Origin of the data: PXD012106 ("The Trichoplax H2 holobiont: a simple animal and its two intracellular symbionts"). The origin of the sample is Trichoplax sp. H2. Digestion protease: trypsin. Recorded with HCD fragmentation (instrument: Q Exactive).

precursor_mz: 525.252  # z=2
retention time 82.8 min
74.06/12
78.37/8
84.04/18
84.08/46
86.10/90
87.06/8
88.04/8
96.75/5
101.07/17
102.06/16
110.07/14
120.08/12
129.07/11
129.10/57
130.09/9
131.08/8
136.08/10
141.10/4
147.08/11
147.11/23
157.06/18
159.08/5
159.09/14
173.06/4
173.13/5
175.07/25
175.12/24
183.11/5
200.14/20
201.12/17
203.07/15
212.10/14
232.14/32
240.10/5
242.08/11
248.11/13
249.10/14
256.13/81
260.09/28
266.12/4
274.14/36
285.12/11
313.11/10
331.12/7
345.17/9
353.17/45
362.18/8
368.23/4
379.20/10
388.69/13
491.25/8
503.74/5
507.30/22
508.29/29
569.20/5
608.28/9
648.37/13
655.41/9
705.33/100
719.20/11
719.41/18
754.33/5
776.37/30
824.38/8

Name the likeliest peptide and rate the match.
{"SSVAPNFDGR": "very likely"}

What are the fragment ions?
175.12 y1; 232.14 y2; 608.28 y5; 705.33 y6; 353.17 y6++; 776.37 y7; 388.69 y7++; 175.07 b2; 274.14 b3; 345.17 b4; 157.06 b2-H2O; 256.13 b3-H2O; 147.08 a2; 87.06 imm(N); 88.04 imm(D); 120.08 imm(F)

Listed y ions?
y1, y2, y5, y6 and y7.

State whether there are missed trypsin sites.
Missed cleavages: none.